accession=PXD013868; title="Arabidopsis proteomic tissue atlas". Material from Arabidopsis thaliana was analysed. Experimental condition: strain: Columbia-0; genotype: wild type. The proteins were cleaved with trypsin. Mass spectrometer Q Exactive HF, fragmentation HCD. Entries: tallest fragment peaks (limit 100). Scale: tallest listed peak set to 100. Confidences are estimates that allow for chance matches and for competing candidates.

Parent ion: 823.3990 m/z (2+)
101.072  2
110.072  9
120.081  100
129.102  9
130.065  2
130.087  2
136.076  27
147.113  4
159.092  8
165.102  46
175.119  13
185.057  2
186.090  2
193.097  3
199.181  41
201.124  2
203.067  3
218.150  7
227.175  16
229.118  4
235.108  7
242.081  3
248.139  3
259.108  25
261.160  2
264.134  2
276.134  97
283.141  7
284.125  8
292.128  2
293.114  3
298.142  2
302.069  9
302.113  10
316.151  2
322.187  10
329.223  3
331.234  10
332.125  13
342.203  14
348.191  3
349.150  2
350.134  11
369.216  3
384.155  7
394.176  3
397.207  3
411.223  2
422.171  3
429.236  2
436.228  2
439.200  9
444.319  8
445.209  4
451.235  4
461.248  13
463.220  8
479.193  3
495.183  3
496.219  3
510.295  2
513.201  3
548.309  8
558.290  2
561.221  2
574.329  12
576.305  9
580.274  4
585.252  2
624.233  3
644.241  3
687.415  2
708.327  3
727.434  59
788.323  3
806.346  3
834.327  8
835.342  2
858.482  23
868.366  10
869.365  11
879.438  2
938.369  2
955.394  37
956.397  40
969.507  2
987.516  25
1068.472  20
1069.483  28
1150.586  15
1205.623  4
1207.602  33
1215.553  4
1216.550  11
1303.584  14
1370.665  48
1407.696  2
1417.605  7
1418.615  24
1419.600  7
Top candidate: FQYGYEMPADILAK (prob. 0.99)
PTMs: none | Calculated monoisotopic mass: 1644.7858 Da | Intensity explained: 58% | Cleavages seen: 10 of 13 | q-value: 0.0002 | Precursor neutral mass: 1644.783 Da | Residues whose order the peaks leave open: F1-Q2, P8-D10
Peaks accounted for: y1+ +K (147.113); y2+ +A (218.150); y3+ +L (331.234); y4+ +I (444.319); y7+ +PAD (727.434); y8+ +M (858.482); y9+ +E (987.516); y10+ +Y (1150.586); y11+ +G (1207.602); y12+ +Y (1370.665); b2+ +FQ (276.134); b3+ +Y (439.200); b4+ +G (496.219); b6+ +YE (788.323); y1-H2O+ (129.102); y1-NH3+ (130.087); y2-NH3+ (201.124); y9-H2O+ (969.507); b2-NH3+ (259.108); b3-NH3+ (422.171); b4-NH3+ (479.193); a2+ (248.139); internal IL-CO (199.181); internal IL (227.175); internal DI (229.118); internal QY-CO (264.134); internal PAD (284.125); internal QY (292.128); internal YE (293.114); internal GYE-H2O (332.125); internal DIL (342.203); internal QYG (349.150); internal GYE (350.134); internal YGY (384.155); internal PADI (397.207); internal PADIL (510.295); internal YGYE (513.201); imm Q (101.072); imm F (120.081); imm Y (136.076)